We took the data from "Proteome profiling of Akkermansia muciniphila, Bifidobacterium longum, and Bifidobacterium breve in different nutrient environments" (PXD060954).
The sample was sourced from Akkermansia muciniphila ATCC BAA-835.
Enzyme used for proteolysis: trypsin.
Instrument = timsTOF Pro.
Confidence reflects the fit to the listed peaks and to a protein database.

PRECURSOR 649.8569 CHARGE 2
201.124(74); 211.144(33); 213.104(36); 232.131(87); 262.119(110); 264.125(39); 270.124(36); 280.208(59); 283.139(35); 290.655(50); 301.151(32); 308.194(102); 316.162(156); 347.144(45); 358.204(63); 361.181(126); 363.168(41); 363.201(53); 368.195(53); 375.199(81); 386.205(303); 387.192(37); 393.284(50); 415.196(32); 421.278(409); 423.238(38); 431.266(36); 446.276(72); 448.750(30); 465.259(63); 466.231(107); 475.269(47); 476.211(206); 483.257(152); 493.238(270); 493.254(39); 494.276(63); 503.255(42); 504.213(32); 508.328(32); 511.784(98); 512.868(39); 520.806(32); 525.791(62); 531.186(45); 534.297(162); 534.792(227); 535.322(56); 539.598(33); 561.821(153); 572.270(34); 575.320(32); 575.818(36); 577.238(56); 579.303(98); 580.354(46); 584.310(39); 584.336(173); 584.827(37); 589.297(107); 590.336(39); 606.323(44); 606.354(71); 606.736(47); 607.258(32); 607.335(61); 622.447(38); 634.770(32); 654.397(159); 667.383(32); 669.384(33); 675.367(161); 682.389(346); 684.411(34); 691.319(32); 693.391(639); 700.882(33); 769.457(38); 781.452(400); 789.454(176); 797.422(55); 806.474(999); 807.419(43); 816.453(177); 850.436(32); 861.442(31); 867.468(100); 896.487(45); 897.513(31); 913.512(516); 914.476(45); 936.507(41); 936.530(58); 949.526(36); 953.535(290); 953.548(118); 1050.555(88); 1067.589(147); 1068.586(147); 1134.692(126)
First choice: TVANPPLIFNVN
Estimated probability: 0.99
Chemical formula: C60H95N15O17
Monoisotopic mass: 1297.7030 Da
Precursor error: -2.9 ppm
Explained intensity: 53%
Bond coverage: 7 of 11
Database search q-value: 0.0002
From protein: Phosphoenolpyruvate carboxykinase [GTP] (pckG, B2URF0)
Location: 491-502
Precursor neutral mass: 1297.699 Da
Order taken from the database: T1-V2, A3-N4, P6-L7, V11-N12
Peak identities: {"b8": 806.47, "b7": 693.39, "y8": 913.51, "internal PPLI": 421.28, "internal PPLIFN": 682.39, "b4": 386.21, "y4": 493.24, "y4-NH3": 476.21, "y7": 816.45, "b8-NH3": 789.45, "b5": 483.26, "b10": 1067.59, "b10 isotope": 1068.59, "b9": 953.55, "internal FN": 262.12, "b5-NH3": 466.23, "y5-NH3": 589.30, "internal PPL": 308.19, "b10-NH3": 1050.56, "y2": 232.13, "b2": 201.12, "b9-NH3": 936.53, "b4-H2O": 368.20, "y8-NH3": 896.49, "y5": 606.32, "internal ANP": 283.14, "internal PLIFNV": 684.41, "internal PL": 211.14}